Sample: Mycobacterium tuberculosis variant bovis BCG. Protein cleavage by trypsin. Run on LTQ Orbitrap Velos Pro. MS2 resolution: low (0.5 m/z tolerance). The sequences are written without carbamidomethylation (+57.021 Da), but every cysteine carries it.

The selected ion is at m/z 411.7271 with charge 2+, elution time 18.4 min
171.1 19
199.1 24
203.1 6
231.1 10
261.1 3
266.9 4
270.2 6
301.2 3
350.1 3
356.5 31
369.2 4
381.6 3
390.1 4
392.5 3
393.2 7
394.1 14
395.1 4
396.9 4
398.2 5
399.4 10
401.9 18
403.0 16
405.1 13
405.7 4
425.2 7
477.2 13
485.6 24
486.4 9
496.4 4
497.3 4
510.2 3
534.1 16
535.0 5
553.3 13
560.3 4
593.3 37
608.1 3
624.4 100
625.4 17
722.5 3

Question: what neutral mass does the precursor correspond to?
The neutral mass is 821.440 Da, from (m/z − 1.00728) × 2.

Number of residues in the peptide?
It has 8 residues.

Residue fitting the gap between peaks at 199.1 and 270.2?
gap=71.1; residue=alanine (A); residue mass=71.0

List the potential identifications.
VVAGAYSR - confident, 98%

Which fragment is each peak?
* 171.1 = a2
* 199.1 = b2
* 270.2 = b3
* 398.2 = b5
* 425.2 = y3
* 553.3 = y5
* 624.4 = y6
* 625.4 = y6 isotope

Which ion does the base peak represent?
The m/z 624.4 peak is y6, meaning the last 6 residues (AGAYSR), charge 1+.